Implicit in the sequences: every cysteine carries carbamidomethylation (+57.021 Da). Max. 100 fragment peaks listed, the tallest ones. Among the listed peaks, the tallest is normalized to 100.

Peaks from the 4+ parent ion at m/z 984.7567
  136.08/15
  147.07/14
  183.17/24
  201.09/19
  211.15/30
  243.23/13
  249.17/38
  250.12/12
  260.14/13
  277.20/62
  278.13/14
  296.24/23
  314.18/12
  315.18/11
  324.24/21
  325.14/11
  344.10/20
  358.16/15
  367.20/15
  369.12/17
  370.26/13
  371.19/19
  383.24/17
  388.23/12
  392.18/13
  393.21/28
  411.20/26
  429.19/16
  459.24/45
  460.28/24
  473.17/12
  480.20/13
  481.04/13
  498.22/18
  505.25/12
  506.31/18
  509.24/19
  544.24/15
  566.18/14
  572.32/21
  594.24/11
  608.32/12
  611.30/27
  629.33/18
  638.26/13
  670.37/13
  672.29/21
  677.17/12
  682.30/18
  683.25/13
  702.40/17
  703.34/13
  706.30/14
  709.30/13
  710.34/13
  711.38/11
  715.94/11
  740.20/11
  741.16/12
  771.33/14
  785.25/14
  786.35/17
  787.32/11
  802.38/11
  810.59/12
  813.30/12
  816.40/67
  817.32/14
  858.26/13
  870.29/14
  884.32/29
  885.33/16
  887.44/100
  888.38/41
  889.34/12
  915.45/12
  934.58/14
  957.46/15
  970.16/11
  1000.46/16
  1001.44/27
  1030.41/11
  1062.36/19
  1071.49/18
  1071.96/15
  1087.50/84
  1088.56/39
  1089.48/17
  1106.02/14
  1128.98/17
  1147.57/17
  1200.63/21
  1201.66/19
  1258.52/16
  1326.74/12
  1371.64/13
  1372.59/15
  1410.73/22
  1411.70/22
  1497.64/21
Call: LYVESYEPDTTKQDQDTQIALSPLISLADEIAQIK (0.90)
Modified residues: none
Molecular formula: C174H279N41O62
Protein: phosphoglucomutase (alpha-D-glucose-1,6-bisphosphate-dependent) (Tery_1084, Q116X2)
Location: 498-532
Species: Trichodesmium erythraeum
Order not shown by the fragments: L1-Y2, V3-E4, S5-E7, P8-Q18, I19-S22, P23-L24, D29-E30
Labelled peaks:
ion	m/z
y8	887.44
y10	1087.50
y7	816.40
b2	277.20
y4	459.24
y8 13C	888.38
y10 13C	1088.56
a2	249.17
b7	884.32
y13	1410.73
y13 13C	1411.70
y5	572.32
y11	1200.63
y3-NH3	371.19
y11 13C	1201.66
b18²⁺	1071.49
b7 13C	885.33
y9	1000.46
b3-H2O	358.16
imm Y	136.08
y10²⁺	544.24
y1	147.07
y7 13C	817.32
y2	260.14
y3	388.23
b4	505.25

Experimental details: The specimen is from Trichodesmium erythraeum IMS101. Experimental condition: strain: IMS101. Digest: trypsin. The instrument in this experiment was Orbitrap Fusion. Fragment masses are of low resolution, good to about 0.5 m/z.